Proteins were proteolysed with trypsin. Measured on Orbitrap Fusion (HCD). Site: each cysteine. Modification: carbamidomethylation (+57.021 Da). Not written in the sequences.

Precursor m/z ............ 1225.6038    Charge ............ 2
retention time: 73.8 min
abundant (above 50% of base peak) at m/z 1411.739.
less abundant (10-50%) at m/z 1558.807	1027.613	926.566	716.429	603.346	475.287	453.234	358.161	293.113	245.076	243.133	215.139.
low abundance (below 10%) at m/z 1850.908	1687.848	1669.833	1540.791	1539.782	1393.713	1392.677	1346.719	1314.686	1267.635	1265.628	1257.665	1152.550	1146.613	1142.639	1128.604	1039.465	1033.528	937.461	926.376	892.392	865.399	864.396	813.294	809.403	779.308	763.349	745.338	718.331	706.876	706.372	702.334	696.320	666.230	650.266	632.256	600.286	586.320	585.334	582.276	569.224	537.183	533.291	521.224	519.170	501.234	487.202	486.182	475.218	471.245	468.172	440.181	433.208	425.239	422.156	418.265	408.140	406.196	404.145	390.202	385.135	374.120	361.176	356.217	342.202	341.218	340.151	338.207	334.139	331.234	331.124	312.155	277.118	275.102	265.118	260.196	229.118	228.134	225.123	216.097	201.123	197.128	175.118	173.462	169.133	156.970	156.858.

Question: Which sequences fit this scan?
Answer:
  ELLDEYEFPGDDTPIIQGSALK 99%

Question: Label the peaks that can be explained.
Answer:
| m/z | ion |
|---|---|
| 201.123 | internal LD-CO |
| 215.139 | a2 |
| 216.097 | internal GSA |
| 225.123 | b2-H2O |
| 229.118 | internal LD |
| 243.133 | b2 |
| 245.076 | internal DE |
| 260.196 | y2 |
| 265.118 | internal EY-CO |
| 275.102 | internal EY-H2O |
| 277.118 | internal EF |
| 293.113 | internal EY |
| 331.234 | y3 |
| 338.207 | b3-H2O |
| 340.151 | internal LDE-H2O |
| 342.202 | internal LLD |
| 356.217 | b3 |
| 358.161 | internal LDE |
| 385.135 | internal PGDD |
| 404.145 | internal EYE-H2O |
| 408.140 | internal DEY |
| 418.265 | y4 |
| 422.156 | internal EYE |
| 440.181 | internal YEF |
| 453.234 | b4-H2O |
| 471.245 | b4 |
| 475.287 | y5 |
| 486.182 | internal PGDDT |
| 521.224 | internal LDEY |
| 537.183 | internal DEYE |
| 569.224 | internal EYEF |
| 582.276 | b5-H2O |
| 585.334 | y6-H2O |
| 586.320 | y6-NH3 |
| 600.286 | b5 |
| 603.346 | y6 |
| 706.372 | y14^2 |
| 706.876 | y14^2 13C |
| 716.429 | y7 |
| 745.338 | b6-H2O |
| 763.349 | b6 |
| 864.396 | a7 |
| 892.392 | b7 |
| 926.566 | y9 |
| 1027.613 | y10 |
| 1039.465 | b8 |
| 1142.639 | y11 |
| 1257.665 | y12 |
| 1314.686 | y13 |
| 1411.739 | y14 |
| 1540.791 | y15-H2O |
| 1558.807 | y15 |
| 1669.833 | y16-H2O |
| 1687.848 | y16 |
| 1850.908 | y17 |

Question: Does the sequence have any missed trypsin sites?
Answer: The peptide contains none.

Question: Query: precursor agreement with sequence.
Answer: Theoretical m/z = 1225.6023, thus error = +1.2 ppm.

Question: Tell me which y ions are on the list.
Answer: y2, y3, y4, y5, y6, y7, y9, y10, y11, y12, y13, y14, y15, y16 and y17.

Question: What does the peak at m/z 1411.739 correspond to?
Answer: That's y14 at m/z 1411.739, in other words the last 14 residues (PGDDTPIIQGSALK), charge 1+.